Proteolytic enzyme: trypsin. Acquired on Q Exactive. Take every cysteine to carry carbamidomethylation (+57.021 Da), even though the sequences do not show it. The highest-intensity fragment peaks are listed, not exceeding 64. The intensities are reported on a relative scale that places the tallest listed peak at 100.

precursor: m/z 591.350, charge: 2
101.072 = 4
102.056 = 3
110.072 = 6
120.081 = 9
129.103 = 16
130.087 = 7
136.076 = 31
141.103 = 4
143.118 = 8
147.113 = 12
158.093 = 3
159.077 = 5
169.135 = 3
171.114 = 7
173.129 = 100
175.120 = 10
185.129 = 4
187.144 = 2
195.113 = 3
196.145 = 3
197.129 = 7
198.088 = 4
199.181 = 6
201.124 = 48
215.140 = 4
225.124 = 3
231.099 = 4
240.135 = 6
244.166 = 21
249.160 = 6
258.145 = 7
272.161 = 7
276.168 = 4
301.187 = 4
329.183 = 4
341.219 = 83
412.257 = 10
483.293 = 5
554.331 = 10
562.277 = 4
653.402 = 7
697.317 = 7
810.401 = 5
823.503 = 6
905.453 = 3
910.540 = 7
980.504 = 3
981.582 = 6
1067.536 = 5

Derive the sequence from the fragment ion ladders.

The uncharged mass of the precursor at m/z 591.350 (2+) is 1180.685 Da.

y series from the C-terminal end, starting value H2O + H+ (19.018):
y1 147.113: +128.095 = K
y2 244.166: +97.053 = P
y3 341.219: +97.053 = P
y4 412.257: +71.038 = A
y5 483.293: +71.036 = A
y6 554.331: +71.038 = A
y7 653.402: +99.071 = V
y9 823.503: +170.101 = possibly A + V, or G + L/I
y10 910.540: +87.037 = S
y11 981.582: +71.042 = A
How far from the last y ion to MH+? 200.11 = possibly L/I + S, or T + V

b series from the N-terminal end, starting value H+ (1.007):
b2 201.124: +200.117 = possibly L/I + S, or T + V
b3 272.161: +71.037 = A

Putting the steps together: <gap 200.117>AS<gap 170.101>VAAAPPK. This is not a full sequence.

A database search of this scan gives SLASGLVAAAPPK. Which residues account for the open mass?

- SL: calculated 200.116, observed 200.117
- GL: calculated 170.106, observed 170.101
The whole peptide comes to 1180.682 Da, against 1180.685 measured.

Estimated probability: 0.99
Labelled peaks:
- y1-H2O, 129.103
- y1-NH3, 130.087
- int. GL-CO, 143.118
- y1, 147.113
- int. AS, 159.077
- int. GL, 171.114
- a2, 173.129
- int. LA, 185.129
- int. PP, 195.113
- b2, 201.124
- int. AAP, 240.135
- y2, 244.166
- int. SGL, 258.145
- b3, 272.161
- int. LASG, 329.183
- y3, 341.219
- y4, 412.257
- y5, 483.293
- y6, 554.331
- y7, 653.402
- y9, 823.503
- y10, 910.540
- y11, 981.582